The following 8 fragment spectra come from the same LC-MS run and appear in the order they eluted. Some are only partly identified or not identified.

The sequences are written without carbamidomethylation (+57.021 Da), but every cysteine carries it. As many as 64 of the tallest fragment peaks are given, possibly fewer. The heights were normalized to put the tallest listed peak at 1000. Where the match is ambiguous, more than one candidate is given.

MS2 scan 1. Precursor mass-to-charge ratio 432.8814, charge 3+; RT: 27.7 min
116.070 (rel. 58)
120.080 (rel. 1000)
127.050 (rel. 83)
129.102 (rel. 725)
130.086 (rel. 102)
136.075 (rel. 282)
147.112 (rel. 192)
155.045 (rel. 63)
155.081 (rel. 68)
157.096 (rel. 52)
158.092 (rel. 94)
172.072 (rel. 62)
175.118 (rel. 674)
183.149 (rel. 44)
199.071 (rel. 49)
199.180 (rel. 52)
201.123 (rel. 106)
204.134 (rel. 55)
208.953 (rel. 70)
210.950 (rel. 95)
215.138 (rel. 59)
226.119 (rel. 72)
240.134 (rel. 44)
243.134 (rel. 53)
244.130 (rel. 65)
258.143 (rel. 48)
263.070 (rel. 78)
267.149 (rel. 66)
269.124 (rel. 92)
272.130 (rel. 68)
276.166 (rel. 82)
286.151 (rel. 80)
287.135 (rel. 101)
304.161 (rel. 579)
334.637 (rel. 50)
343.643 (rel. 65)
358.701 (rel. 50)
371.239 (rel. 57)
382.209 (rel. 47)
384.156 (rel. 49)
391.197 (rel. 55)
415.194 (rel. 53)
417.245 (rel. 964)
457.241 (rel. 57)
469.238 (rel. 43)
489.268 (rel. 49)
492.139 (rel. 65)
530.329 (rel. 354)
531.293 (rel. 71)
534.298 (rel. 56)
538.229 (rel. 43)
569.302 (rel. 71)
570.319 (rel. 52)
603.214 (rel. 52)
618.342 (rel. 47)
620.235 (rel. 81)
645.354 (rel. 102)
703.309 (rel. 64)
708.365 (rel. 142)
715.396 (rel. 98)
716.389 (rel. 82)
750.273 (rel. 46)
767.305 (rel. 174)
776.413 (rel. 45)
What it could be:
1. FKDM(+15.99)NDIIER | 0.98
Bond coverage: 8 of 9
Residues the ladder does not order: F1-K2
Peak assignments:
175.12 y1
304.16 y2
417.25 y3
530.33 y4
645.35 y5
276.17 b2
391.20 b3
538.23 b4
767.31 b6
384.16 b6++
158.09 y1-NH3
286.15 y2-H2O
287.14 y2-NH3
750.27 b6-NH3
215.14 IE-CO internal
243.13 IE internal
244.13 KD internal
263.07 DM(+15.99) internal
492.14 DM(+15.99)ND internal
120.08 immonium F

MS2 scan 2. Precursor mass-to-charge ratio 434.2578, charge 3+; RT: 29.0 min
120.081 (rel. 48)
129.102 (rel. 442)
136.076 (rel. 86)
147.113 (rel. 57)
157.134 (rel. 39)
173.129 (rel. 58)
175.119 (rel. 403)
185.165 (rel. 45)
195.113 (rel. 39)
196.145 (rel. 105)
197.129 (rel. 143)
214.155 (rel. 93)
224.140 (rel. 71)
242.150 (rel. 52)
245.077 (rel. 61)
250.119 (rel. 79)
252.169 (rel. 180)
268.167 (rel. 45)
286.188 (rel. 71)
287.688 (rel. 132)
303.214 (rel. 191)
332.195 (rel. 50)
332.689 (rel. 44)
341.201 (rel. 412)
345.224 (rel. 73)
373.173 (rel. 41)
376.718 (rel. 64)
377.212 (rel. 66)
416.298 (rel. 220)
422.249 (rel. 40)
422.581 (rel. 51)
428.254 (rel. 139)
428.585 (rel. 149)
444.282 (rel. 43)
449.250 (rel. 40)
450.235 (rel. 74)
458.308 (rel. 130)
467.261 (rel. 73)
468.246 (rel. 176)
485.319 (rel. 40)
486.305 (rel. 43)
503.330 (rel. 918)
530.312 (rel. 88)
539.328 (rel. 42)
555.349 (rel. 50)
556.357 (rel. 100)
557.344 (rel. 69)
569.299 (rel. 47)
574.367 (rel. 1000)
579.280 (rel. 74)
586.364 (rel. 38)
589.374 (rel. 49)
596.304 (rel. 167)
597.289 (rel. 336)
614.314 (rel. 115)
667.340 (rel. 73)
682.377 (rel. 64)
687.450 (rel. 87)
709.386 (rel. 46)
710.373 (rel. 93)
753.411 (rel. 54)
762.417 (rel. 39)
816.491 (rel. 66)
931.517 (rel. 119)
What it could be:
1. KQLDEIARSLK | 0.85
2. KQLDEIASRLK | 0.15
Bond coverage: 6 of 10
Residues the ladder does not order: K1-L3, R8-L10
Peak assignments (top candidate):
147.11 y1
503.33 y4
252.17 y4++
574.37 y5
287.69 y5++
687.45 y6
816.49 y7
931.52 y8
614.31 b5
129.10 y1-H2O
485.32 y4-H2O
486.31 y4-NH3
556.36 y5-H2O
557.34 y5-NH3
120.08 b2-H2O++
467.26 b4-H2O
468.25 b4-NH3
596.30 b5-H2O
597.29 b5-NH3
709.39 b6-H2O
710.37 b6-NH3
428.25 prec-H2O+++
428.59 prec-NH3+++
214.16 QL-CO internal
242.15 QL internal
245.08 DE internal

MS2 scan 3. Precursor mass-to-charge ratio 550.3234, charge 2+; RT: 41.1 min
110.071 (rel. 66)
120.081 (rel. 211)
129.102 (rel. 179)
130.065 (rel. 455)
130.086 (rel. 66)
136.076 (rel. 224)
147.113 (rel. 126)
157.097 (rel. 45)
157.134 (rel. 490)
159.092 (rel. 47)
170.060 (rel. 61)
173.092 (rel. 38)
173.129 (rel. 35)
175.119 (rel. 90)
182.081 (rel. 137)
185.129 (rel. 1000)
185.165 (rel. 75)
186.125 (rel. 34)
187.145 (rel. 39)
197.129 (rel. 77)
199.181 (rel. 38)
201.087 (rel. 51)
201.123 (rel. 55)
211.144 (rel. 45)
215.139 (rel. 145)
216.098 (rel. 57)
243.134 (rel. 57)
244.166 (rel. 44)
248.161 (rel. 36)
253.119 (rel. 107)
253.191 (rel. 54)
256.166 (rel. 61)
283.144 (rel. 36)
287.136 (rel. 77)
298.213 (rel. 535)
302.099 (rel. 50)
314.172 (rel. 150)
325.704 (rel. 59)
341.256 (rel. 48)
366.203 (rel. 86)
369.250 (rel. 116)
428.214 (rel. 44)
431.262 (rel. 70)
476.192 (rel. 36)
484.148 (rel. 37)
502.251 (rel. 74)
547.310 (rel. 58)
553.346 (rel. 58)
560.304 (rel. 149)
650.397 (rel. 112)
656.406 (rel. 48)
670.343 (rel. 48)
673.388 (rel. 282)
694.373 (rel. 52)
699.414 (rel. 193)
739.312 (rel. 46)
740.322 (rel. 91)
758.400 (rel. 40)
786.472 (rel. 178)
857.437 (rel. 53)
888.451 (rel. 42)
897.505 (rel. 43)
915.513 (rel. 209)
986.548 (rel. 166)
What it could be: no peptide assigned

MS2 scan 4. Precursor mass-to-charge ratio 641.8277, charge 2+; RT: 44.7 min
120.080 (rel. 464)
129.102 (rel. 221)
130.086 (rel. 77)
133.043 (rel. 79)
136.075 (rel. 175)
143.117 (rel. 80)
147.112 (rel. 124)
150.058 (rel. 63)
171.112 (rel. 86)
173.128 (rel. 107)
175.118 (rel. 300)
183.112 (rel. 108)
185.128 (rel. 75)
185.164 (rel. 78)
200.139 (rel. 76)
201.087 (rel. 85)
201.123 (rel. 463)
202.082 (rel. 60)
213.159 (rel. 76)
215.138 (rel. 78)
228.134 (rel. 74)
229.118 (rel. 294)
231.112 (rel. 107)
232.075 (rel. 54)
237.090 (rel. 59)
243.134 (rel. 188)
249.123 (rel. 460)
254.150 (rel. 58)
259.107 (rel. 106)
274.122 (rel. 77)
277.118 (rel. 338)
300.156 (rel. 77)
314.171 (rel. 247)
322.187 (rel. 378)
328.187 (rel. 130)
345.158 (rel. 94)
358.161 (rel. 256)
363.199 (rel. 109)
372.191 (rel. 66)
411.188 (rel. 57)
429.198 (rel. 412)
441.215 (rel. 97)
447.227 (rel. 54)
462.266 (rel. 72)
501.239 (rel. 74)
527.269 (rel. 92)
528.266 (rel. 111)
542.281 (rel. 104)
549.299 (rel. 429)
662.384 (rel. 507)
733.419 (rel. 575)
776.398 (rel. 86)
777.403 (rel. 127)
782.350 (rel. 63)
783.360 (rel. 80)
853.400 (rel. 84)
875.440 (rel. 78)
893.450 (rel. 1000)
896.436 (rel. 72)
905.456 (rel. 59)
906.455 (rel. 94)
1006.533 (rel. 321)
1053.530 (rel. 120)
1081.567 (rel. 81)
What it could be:
1. EFLCALSVTSR | 0.50
2. EFICALSVTSR | 0.50
Peak assignments (top candidate):
175.12 y1
363.20 y3
462.27 y4
549.30 y5
662.38 y6
733.42 y7
893.45 y8
447.23 y8++
1006.53 y9
277.12 b2
875.44 y8-H2O
259.11 b2-H2O
372.19 b3-H2O
249.12 a2
173.13 LS-CO internal
183.11 LS-H2O internal
185.13 AL internal
201.12 LS internal
232.08 CA internal
274.12 LC internal
345.16 LCA internal
120.08 immonium F
133.04 immonium C(cam)

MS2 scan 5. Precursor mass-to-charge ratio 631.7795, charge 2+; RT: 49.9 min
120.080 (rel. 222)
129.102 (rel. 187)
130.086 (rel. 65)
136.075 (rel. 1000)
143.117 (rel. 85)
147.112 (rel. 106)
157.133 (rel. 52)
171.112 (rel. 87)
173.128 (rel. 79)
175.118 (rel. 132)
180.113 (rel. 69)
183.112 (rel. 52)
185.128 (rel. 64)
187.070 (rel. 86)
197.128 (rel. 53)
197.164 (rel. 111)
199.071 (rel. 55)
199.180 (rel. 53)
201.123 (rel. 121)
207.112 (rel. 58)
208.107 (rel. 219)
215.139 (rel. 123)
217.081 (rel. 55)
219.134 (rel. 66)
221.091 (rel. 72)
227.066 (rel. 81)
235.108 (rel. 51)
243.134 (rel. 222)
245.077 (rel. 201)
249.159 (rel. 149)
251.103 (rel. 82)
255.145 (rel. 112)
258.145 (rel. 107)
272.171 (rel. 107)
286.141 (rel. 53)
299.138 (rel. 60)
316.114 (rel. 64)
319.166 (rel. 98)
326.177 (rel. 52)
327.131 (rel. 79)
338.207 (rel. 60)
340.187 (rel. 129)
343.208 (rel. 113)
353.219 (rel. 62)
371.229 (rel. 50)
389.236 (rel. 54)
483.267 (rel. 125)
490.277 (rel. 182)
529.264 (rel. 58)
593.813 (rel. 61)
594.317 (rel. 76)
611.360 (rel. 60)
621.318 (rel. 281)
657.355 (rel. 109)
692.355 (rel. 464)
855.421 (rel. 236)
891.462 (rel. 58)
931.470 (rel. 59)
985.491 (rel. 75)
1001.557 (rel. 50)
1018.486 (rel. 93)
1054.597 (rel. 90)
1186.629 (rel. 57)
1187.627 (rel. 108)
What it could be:
1. EDYYAMFAPR | 0.99
Bond coverage: 8 of 9
Residues the ladder does not order: E1-D2
Peak assignments:
175.12 y1
272.17 y2
343.21 y3
490.28 y4
621.32 y5
692.36 y6
855.42 y7
1018.49 y8
245.08 b2
255.15 y2-NH3
326.18 y3-NH3
227.07 b2-H2O
217.08 a2
207.11 YA-CO internal
235.11 YA internal
299.14 YY-CO internal
327.13 YY internal
120.08 immonium F
136.08 immonium Y

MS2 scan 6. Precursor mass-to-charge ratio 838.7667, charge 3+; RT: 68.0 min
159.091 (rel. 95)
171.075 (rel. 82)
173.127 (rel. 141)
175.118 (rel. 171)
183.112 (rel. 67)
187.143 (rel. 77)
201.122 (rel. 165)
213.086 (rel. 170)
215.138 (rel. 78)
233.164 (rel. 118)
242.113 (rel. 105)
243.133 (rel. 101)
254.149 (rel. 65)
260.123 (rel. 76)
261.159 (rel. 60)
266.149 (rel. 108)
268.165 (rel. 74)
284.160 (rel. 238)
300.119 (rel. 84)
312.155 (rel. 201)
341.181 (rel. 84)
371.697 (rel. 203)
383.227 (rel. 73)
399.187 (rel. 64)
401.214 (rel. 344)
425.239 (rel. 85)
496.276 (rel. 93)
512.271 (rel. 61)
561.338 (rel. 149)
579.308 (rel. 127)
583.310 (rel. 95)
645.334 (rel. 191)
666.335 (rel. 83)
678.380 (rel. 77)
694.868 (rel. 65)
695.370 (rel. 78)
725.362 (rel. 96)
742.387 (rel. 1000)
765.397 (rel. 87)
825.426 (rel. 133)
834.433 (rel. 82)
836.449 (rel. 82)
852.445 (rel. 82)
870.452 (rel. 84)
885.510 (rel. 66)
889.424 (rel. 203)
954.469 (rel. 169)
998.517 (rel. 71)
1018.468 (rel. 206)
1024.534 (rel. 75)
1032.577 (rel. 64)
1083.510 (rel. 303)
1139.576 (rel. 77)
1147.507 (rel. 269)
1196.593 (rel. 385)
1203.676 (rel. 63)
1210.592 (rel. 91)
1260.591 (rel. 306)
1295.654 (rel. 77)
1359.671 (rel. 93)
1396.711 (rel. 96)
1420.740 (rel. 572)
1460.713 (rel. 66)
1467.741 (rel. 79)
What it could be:
1. LSTVASPDVLATVLEEM(+15.99)PPFPER | 0.99
Bond coverage: 12 of 22
Residues the ladder does not order: L1-S2, T3-V9, L10-A11, P19-F20, P21-E22
Peak assignments:
175.12 y1
401.21 y3
645.33 y5
742.39 y6
371.70 y6++
889.42 y7
1018.47 y8
1147.51 y9
1260.59 y10
1359.67 y11
1460.71 y12
201.12 b2
870.45 b9
725.36 y6-NH3
825.43 y7-CH4SO
954.47 y8-CH4SO
1083.51 y9-CH4SO
1196.59 y10-CH4SO
1295.65 y11-CH4SO
1396.71 y12-CH4SO
1467.74 y13-CH4SO
183.11 b2-H2O
284.16 b3-H2O
383.23 b4-H2O
852.45 b9-H2O
173.13 a2
213.09 PD internal
215.14 LE-CO internal
243.13 LE internal
300.12 SPD internal
312.16 PDV internal
399.19 SPDV internal
425.24 PDVL internal
496.28 PDVLA internal

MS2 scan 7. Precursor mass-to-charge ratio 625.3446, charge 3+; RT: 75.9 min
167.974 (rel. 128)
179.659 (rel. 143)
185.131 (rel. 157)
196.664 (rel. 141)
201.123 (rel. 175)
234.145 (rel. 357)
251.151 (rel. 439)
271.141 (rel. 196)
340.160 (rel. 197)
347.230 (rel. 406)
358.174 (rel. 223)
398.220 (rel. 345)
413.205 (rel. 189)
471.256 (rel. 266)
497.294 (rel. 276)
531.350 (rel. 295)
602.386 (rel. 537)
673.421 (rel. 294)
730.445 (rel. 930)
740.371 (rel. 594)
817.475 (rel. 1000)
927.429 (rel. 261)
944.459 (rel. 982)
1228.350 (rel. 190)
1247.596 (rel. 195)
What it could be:
1. LHFVENFGLSGAAAIISK | 0.99
Bond coverage: 12 of 17
Residues the ladder does not order: L1-H2, E5-N6, F7-G8, A14-I15, S17-K18
Peak assignments:
234.15 y2
347.23 y3
531.35 y5
602.39 y6
673.42 y7
730.45 y8
817.48 y9
251.15 b2
398.22 b3
497.29 b4
740.37 b6
944.46 b8
927.43 b8-NH3
201.12 LS internal
271.14 GAAA internal

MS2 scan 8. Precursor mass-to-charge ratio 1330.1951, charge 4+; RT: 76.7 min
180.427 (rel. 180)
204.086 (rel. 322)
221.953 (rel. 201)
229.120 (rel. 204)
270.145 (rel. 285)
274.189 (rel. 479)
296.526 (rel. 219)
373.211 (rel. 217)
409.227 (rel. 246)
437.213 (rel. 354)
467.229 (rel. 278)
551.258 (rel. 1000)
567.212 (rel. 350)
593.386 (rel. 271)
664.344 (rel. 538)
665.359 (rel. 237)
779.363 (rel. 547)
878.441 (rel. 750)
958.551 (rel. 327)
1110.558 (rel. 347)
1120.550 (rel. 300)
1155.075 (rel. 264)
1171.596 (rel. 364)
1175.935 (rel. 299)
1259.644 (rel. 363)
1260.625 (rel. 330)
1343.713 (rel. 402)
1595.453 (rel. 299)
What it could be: no peptide assigned

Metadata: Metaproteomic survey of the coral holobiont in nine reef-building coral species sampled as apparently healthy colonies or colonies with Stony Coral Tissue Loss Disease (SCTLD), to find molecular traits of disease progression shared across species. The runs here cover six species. The sample: organism: Dichocoenia stokesii; material: coral nubbin (tissue with skeleton). The proteins had been digested by trypsin. Acquisition instrument: Orbitrap Fusion Lumos.